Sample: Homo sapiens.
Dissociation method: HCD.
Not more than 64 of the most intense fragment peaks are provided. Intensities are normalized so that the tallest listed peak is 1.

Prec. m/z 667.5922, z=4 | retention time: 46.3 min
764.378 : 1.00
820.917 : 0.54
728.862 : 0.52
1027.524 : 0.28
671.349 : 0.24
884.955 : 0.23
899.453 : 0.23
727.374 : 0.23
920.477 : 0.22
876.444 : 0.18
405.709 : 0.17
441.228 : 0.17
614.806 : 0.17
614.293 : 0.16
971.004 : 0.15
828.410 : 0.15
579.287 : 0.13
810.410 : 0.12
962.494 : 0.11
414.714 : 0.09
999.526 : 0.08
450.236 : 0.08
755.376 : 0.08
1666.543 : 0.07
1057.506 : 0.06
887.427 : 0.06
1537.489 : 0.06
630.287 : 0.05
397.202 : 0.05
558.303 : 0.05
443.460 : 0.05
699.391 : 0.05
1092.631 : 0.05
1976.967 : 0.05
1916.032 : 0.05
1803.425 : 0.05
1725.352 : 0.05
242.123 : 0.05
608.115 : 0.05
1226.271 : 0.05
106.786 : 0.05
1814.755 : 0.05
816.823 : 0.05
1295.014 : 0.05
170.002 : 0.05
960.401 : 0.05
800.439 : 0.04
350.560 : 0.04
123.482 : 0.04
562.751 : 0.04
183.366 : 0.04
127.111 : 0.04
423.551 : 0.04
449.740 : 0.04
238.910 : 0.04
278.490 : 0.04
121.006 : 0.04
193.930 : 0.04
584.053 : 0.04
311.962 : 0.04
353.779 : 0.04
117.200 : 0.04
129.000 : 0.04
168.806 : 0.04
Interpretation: DRVDQLTAQLADLAARGEGESPQAR [firm]
Elemental formula: C109H183N37O41
Calculated monoisotopic mass: 2666.3372 Da
Matched intensity: 74%
Bond coverage: 12 of 24
Observed mass: 2666.340 Da
Fragment ions: 558.303 (y5), 579.287 (y11²⁺), 614.806 (y12²⁺), 671.349 (y13²⁺), 728.862 (y14²⁺), 764.378 (y15²⁺), 820.917 (y16²⁺), 884.955 (y17²⁺), 920.477 (y18²⁺), 971.004 (y19²⁺), 614.293 (b5), 727.374 (b6), 828.410 (b7), 414.714 (b7²⁺), 899.453 (b8), 450.236 (b8²⁺), 1027.524 (b9), 962.494 (b18²⁺), 755.376 (y15-H2O²⁺), 876.444 (y17-NH3²⁺), 810.410 (b7-H2O), 405.709 (b7-H2O²⁺), 441.228 (b8-H2O²⁺), 999.526 (a9)